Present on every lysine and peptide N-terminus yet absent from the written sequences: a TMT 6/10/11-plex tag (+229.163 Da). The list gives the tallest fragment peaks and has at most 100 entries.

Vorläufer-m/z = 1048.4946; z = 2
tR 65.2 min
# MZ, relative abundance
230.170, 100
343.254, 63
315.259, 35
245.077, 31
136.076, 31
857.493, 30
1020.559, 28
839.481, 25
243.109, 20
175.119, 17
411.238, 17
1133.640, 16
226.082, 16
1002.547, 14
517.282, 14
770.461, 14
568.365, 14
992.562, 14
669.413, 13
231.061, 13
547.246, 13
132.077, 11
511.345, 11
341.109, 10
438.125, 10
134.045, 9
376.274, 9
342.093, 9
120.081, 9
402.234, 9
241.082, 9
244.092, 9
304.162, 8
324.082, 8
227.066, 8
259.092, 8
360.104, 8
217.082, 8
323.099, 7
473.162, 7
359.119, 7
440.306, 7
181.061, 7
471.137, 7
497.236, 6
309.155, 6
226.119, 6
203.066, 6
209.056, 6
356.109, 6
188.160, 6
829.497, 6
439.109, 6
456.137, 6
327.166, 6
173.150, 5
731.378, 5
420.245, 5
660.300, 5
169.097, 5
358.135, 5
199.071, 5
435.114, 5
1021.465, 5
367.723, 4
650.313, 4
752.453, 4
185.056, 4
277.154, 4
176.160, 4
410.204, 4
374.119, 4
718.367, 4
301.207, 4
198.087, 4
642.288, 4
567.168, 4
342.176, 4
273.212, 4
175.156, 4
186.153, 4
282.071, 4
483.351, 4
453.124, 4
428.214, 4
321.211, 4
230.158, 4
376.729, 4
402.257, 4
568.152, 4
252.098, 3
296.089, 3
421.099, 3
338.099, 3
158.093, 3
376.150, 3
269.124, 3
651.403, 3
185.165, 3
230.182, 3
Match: IPAGTTSYLVNQDDEED, 0.50; or LPAGTTSYLVNQDDEED, 0.50
I/L variants: identical fragment masses.
Marked peaks, taking the likeliest candidate:
intact tag	230.170
b1	343.254
a1	315.259
y2-H2O	245.077
immonium Y	136.076
b7	857.493
b8	1020.559
b7-H2O	839.481
b9	1133.640
b8-H2O	1002.547
b6	770.461
b4	568.365
a8	992.562
b5	669.413
b3	511.345
y1	134.045
DDE-H2O internal	342.093
DDE internal	360.104
NQDD internal	473.162
QDD internal	359.119
b2	440.306
PAG internal	226.119
a7	829.497
PAGT internal	327.166
NQD internal	358.135
b6-H2O	752.453
y3-H2O	374.119
VNQ internal	342.176
a3	483.351
PAGTT internal	428.214
b5-H2O	651.403

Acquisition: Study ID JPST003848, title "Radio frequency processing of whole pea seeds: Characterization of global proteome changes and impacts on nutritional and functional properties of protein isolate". The sample analysed here came from Lathyrus oleraceus subsp. oleraceus. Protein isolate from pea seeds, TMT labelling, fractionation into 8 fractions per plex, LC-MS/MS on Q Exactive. Experimental condition: material: seed protein isolate. Digestion of the proteins employed trypsin. Fragmentation: HCD; instrument: Q Exactive.